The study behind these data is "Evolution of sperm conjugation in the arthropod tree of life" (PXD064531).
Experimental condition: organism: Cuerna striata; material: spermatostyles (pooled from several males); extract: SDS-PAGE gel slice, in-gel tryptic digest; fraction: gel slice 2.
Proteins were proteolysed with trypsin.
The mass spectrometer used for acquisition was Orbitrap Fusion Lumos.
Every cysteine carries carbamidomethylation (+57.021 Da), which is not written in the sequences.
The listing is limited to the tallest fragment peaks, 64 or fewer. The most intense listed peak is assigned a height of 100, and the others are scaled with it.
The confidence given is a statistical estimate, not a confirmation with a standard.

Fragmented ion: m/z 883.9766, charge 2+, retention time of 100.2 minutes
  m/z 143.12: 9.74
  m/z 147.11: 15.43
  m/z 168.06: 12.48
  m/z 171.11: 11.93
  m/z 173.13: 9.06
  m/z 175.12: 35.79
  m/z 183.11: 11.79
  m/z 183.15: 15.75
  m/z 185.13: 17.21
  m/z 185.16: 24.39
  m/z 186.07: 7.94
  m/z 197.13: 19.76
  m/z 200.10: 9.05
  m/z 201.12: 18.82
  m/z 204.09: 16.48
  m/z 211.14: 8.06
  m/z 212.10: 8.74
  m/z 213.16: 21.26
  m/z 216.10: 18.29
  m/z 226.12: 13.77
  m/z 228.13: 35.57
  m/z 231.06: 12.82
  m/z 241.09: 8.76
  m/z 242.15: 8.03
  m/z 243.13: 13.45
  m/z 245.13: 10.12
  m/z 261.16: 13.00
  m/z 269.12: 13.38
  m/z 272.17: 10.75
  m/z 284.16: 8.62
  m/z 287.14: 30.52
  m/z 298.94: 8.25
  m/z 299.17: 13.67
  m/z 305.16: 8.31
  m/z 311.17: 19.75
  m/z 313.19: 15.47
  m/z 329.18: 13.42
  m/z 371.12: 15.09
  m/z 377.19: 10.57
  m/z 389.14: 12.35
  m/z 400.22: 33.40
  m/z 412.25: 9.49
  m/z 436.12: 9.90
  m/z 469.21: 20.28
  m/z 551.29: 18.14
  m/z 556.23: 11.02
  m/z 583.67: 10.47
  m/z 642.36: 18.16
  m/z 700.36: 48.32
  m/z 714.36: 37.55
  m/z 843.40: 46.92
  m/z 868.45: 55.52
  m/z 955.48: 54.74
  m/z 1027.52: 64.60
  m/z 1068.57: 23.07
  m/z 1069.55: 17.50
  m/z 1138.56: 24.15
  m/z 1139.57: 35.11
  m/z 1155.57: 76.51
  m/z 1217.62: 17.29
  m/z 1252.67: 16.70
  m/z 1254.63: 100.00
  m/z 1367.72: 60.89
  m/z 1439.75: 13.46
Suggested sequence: LSQALVQALEYTQFR (secure, 99%)
Elemental formula: C80H127N21O24
Monoisotopic mass: 1765.9363 Da
Error: +1.3 ppm
Intensity explained: 56%
Backbone bonds with an ion: 10 of 14
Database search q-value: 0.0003
Stretches of unproven order: L1-S2, A8-L9, T12-F14
Identified fragments:
  m/z 143.12: 9.74 unassigned
  m/z 147.11: 15.43 unassigned
  m/z 168.06: 12.48 unassigned
  m/z 171.11: 11.93 unassigned
  m/z 173.13: 9.06 a_2
  m/z 175.12: 35.79 y_1
  m/z 183.11: 11.79 b_2-H2O
  m/z 183.15: 15.75 unassigned
  m/z 185.13: 17.21 internal AL
  m/z 185.16: 24.39 internal LV-CO
  m/z 186.07: 7.94 unassigned
  m/z 197.13: 19.76 unassigned
  m/z 200.10: 9.05 internal QA
  m/z 201.12: 18.82 b_2
  m/z 204.09: 16.48 unassigned
  m/z 211.14: 8.06 unassigned
  m/z 212.10: 8.74 unassigned
  m/z 213.16: 21.26 internal LV
  m/z 216.10: 18.29 internal SQ
  m/z 226.12: 13.77 unassigned
  m/z 228.13: 35.57 internal VQ
  m/z 231.06: 12.82 unassigned
  m/z 241.09: 8.76 unassigned
  m/z 242.15: 8.03 unassigned
  m/z 243.13: 13.45 internal LE
  m/z 245.13: 10.12 unassigned
  m/z 261.16: 13.00 unassigned
  m/z 269.12: 13.38 internal SQA-H2O
  m/z 272.17: 10.75 unassigned
  m/z 284.16: 8.62 unassigned
  m/z 287.14: 30.52 internal SQA
  m/z 298.94: 8.25 unassigned
  m/z 299.17: 13.67 unassigned
  m/z 305.16: 8.31 y_2-NH3
  m/z 311.17: 19.75 b_3-H2O
  m/z 313.19: 15.47 internal QAL
  m/z 329.18: 13.42 b_3
  m/z 371.12: 15.09 unassigned
  m/z 377.19: 10.57 unassigned
  m/z 389.14: 12.35 unassigned
  m/z 400.22: 33.40 b_4
  m/z 412.25: 9.49 internal QALV
  m/z 436.12: 9.90 unassigned
  m/z 469.21: 20.28 unassigned
  m/z 551.29: 18.14 y_4
  m/z 556.23: 11.02 unassigned
  m/z 583.67: 10.47 unassigned
  m/z 642.36: 18.16 unassigned
  m/z 700.36: 48.32 unassigned
  m/z 714.36: 37.55 y_5
  m/z 843.40: 46.92 y_6
  m/z 868.45: 55.52 unassigned
  m/z 955.48: 54.74 unassigned
  m/z 1027.52: 64.60 y_8
  m/z 1068.57: 23.07 unassigned
  m/z 1069.55: 17.50 unassigned
  m/z 1138.56: 24.15 y_9-NH3
  m/z 1139.57: 35.11 unassigned
  m/z 1155.57: 76.51 y_9
  m/z 1217.62: 17.29 unassigned
  m/z 1252.67: 16.70 unassigned
  m/z 1254.63: 100.00 y_10
  m/z 1367.72: 60.89 y_11
  m/z 1439.75: 13.46 unassigned